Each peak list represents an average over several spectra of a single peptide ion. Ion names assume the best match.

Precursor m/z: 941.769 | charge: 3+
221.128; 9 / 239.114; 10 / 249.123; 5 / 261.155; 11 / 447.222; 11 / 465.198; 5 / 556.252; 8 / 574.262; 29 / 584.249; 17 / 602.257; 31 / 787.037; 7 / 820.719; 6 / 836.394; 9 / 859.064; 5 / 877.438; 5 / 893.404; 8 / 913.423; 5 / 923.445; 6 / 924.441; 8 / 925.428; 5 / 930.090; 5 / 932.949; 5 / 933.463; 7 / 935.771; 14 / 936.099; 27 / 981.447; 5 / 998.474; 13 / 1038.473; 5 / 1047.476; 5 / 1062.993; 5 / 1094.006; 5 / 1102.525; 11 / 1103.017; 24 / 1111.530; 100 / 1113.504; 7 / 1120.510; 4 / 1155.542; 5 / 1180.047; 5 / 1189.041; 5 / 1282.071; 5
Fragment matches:
261.155 y2 +NK
447.222 y4 +GE
1155.542 y10
913.423 y16^2+
1062.993 y19^2+ +EGL
1111.530 y20^2+ +P
1180.047 y21^2+ +H
820.719 y22^3+ +T
859.064 y23^3+ +D
249.123 b2 +TF
465.198 b4 +DT
602.257 b5 +H
1120.510 b20^2+
1189.041 b21^2+ +H
1282.071 b23^2+ +GE
1102.525 y20-H2O^2+
1103.017 y20-NH3^2+
584.249 b5-H2O
1047.476 b19-H2O^2+
221.128 a2
574.262 a5
935.771 prec-H2O^3+
936.099 prec-NH3^3+
239.114 internal-TH
Putative peptide: TFDTHPEGLNQAEVESAREQHGENK
Confidence: very likely
Modified residues: none
Formula: C117H179N37O45
Theoretical neutral mass: 2822.2856 Da
Intensity explained: 77%
Taxon: Escherichia coli

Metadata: The sample was obtained from Escherichia coli. The technique used to fragment the peptides was HCD.